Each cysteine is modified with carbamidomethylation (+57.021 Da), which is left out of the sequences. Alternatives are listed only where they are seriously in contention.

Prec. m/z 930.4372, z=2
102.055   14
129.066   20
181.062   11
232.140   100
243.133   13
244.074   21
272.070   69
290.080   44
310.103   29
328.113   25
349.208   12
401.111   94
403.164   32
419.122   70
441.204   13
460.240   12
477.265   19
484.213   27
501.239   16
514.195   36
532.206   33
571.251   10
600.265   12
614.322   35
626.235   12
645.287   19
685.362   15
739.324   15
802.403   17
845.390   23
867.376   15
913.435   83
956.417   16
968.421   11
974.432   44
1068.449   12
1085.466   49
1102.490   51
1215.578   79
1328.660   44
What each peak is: 349.21 [y3], 477.27 [y4], 614.32 [y5], 685.36 [y6], 845.39 [y7], 974.43 [y8], 1102.49 [y9], 1215.58 [y10], 1328.66 [y11], 290.08 [b2], 419.12 [b3], 532.21 [b4], 645.29 [b5], 460.24 [y4-NH3], 956.42 [y8-H2O], 1085.47 [y9-NH3], 272.07 [b2-H2O], 401.11 [b3-H2O], 514.20 [b4-H2O], 102.06 [a1], 243.13 [int(EL)], 403.16 [int(CEL)]
Peptide call: ECELLLQECAHQTTK (99%)
Modifications: only the fixed ones | Chemical formula: C76H126N22O28S2 | Mass error: +2.4 ppm | Intensity explained: 65% | Stretches of unproven order: E1-C2, T13-K15

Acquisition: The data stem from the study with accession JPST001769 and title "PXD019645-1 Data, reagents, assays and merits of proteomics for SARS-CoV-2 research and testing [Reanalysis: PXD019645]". The digesting enzyme was trypsin. Mass spectrometer: Orbitrap Fusion Lumos.